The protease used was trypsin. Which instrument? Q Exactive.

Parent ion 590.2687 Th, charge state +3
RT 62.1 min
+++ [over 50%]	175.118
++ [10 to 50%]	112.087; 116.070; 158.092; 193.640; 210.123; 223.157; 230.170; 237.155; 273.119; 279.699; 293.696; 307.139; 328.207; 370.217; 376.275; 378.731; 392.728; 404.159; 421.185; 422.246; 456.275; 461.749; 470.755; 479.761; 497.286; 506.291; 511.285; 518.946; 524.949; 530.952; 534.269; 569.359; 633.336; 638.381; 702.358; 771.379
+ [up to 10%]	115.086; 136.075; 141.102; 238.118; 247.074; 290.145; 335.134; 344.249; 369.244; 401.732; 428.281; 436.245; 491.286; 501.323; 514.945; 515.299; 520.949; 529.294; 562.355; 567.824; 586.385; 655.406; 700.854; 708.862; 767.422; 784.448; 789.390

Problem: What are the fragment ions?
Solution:
175.12 → y1 +R
290.15 → y2 +D
421.19 → y3 +M
534.27 → y4 +I
633.34 → y5 +V
193.64 → b1(2+) +(tmt)-R
237.16 → b2(2+) +S
586.39 → b3 +L
293.70 → b3(2+)
158.09 → y1-NH3
273.12 → y2-NH3
404.16 → y3-NH3
702.36 → y6-H3PO4
789.39 → y7-H3PO4
456.28 → b2-NH3
569.36 → b3-NH3
655.41 → b4-H3PO4
328.21 → b4-H3PO4(2+)
784.45 → b5-H3PO4
392.73 → b5-H3PO4(2+)
436.25 → b6-H3PO4(2+)
247.07 → internal MD
112.09 → imm R-NH3
230.17 → intact tag

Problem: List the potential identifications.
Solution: (tmt)-RSLS(ph)ESS(ph)VIMDR, high, 98%

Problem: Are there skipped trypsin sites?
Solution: 1, namely after R1.

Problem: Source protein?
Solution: Zinc finger protein 106 (ZNF106, Q9H2Y7), residues 858 to 869.

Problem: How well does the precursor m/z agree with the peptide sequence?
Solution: Error +0.7 ppm vs. calculated m/z 590.2683.

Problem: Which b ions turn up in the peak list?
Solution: b1, b2 and b3.